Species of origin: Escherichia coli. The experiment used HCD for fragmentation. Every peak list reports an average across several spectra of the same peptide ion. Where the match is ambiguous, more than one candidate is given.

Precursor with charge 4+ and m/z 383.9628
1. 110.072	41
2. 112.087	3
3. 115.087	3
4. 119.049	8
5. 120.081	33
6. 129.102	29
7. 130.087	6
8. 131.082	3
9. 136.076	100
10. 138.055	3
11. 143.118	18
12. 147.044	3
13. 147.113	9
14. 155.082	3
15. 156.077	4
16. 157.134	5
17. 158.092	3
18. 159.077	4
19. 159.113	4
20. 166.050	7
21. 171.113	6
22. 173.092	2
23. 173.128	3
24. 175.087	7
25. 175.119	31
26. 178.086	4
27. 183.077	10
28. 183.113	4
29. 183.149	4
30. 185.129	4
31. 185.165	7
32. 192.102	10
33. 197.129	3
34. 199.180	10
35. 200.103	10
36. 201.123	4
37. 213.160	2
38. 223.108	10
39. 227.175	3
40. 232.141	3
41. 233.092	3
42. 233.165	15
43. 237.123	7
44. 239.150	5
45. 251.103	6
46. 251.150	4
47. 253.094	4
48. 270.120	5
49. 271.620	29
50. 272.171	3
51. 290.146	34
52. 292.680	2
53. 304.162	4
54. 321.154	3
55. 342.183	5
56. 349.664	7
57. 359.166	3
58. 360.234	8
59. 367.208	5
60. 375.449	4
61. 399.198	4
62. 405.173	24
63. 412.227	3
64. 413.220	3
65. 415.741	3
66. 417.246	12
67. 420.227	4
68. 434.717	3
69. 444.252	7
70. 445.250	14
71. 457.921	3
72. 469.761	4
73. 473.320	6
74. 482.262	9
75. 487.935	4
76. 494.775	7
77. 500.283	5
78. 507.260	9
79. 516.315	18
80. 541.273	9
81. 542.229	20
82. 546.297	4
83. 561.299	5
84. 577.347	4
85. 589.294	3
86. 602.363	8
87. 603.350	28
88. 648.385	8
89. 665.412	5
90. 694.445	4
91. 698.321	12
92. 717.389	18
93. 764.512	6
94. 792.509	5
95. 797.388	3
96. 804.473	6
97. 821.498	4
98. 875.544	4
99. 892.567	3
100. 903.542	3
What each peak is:
- y1 +R, 175.12
- y2 +D, 290.15
- y3 +N[Deamidated], 405.17
- y4 +H, 542.23
- y4^2, 271.62
- y5^2 +V, 321.15
- y6 +G, 698.32
- y6^2, 349.66
- y7 +V, 797.39
- y7^2, 399.20
- y8^2 +A, 434.72
- y11^3 +RPL, 412.23
- y12^3 +V, 445.25
- y13^3 +Q, 487.94
- b2 +AQ, 200.10
- b6, 665.41
- y1-NH3, 158.09
- b2-NH3, 183.08
- b6-NH3, 648.39
- immonium H, 110.07
- immonium R-NH3, 112.09
Peptide matches: {"AQVRPLAVGVHN[Deamidated]DR": 0.99}
Modifications: deamidation on N12
Calculated mass: 1531.8219 Da
Share of listed intensity explained: 31%
Protein's organism: Escherichia coli
Order taken from the database: R4-L6